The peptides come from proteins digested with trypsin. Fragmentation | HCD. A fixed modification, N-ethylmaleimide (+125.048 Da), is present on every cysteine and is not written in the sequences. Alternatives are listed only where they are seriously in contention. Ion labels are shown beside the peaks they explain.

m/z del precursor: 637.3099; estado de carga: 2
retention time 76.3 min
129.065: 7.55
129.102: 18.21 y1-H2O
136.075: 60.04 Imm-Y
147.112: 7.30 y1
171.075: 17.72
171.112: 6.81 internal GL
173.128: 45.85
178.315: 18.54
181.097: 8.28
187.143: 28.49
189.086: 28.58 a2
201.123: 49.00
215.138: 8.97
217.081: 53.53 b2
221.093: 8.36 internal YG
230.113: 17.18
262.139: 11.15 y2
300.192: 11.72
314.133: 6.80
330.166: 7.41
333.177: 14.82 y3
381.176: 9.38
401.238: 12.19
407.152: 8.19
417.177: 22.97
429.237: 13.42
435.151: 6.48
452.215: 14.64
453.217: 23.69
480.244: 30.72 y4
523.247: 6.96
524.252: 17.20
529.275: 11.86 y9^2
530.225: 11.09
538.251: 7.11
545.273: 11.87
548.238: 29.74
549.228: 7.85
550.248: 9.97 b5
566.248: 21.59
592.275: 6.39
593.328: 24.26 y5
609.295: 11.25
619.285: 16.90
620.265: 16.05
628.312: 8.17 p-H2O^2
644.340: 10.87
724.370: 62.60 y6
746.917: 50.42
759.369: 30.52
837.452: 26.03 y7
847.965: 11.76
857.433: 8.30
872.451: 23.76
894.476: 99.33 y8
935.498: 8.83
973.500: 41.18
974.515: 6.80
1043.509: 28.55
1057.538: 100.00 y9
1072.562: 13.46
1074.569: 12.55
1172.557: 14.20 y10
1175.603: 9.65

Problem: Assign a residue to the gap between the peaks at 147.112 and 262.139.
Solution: The separation is 115.027, consistent with aspartate (D) at residue mass 115.027.

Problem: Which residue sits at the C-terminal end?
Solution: K, lysine.

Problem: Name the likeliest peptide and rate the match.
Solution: TDYGLMIFADK - 99%

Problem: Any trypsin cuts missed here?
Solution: Zero.